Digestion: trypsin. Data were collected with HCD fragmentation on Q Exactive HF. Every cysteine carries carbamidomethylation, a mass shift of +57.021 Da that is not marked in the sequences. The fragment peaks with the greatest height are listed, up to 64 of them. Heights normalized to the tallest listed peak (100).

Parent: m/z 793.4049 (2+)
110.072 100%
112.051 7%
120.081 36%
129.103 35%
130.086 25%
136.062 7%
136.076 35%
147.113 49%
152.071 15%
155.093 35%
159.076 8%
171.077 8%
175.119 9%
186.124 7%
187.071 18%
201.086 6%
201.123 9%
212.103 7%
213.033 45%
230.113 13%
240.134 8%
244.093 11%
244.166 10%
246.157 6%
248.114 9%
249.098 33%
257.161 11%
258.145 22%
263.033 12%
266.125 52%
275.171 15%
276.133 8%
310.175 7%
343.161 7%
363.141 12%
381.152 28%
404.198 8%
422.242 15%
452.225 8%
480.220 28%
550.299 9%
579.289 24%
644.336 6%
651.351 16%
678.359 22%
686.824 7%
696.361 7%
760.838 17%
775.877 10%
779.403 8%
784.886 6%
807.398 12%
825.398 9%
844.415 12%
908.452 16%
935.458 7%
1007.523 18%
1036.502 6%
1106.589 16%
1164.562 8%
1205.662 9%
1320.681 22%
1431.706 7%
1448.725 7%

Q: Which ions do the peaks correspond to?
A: 110.07 H immonium, 120.08 F immonium, 129.10 y1-H2O, 130.09 y1-NH3, 147.11 y1, 212.10 int(QT-H2O), 230.11 int(QT), 244.09 int(QD), 248.11 b2-H2O, 249.10 b2-NH3, 257.16 y2-H2O, 258.15 y2-NH3, 266.13 b2, 275.17 y2, 276.13 int(QF), 343.16 int(QDV), 363.14 b3-H2O, 381.15 b3, 404.20 b7^2, 422.24 y3, 452.23 a4, 480.22 b4, 550.30 y4, 579.29 b5, 651.35 y5, 678.36 b6, 779.40 y6, 784.89 prec-NH3^2, 807.40 b7, 908.45 y7, 935.46 b8, 1007.52 y8, 1036.50 b9, 1106.59 y9, 1164.56 b10, 1205.66 y10, 1320.68 y11, 1431.71 y12-NH3, 1448.73 y12

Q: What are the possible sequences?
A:
1. HQDVVVEQTQFQK 0.99

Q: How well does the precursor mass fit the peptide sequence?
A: Calculated m/z: 793.4021; error: +3.5 ppm.

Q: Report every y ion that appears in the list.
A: y1, y2, y3, y4, y5, y6, y7, y8, y9, y10, y11 and y12.

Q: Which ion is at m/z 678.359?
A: Ion b6 is the peak at m/z 678.359: the first 6 residues (HQDVVV), charge 1+.